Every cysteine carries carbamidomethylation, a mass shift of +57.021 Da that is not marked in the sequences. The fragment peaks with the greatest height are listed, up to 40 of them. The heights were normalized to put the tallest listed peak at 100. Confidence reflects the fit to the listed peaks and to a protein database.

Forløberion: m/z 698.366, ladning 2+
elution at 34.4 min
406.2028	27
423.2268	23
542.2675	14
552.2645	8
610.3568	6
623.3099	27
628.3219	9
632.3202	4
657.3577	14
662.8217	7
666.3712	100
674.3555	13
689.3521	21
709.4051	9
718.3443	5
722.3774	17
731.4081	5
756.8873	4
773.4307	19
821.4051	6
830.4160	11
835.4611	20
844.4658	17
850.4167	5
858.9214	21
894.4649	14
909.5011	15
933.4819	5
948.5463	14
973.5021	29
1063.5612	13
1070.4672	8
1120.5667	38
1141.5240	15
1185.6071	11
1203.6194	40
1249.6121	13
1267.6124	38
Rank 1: KGM(+15.99)DLLVAEFEK
Confidence: confident
PTMs: oxidation on M3
Intensity explained: 67%
Bonds covered: 10 of 11
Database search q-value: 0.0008
Measured neutral mass: 1394.717 Da
Residues the ladder does not order: G2-M3
Peaks accounted for:
y3-NH3: 406.2028
y3: 423.2268
y4: 552.2645
b6-CH4SO: 610.3568
y5: 623.3099
p-CH4SO²⁺: 666.3712
b6: 674.3555
p-H2O²⁺: 689.3521
y6: 722.3774
b7: 773.4307
y7: 835.4611
b8: 844.4658
y8: 948.5463
b9: 973.5021
y9: 1063.5612
b10: 1120.5667
b11: 1249.6121
y11: 1267.6124

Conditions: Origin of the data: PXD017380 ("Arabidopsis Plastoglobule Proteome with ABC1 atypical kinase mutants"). The sample material stems from Arabidopsis thaliana. Recorded for this sample: strain: Col-0; time: 2.5 weeks growth; medium: soil, 16 hour photoperiod. Peptides were produced with trypsin as the protease. For these measurements the instrument was Q Exactive.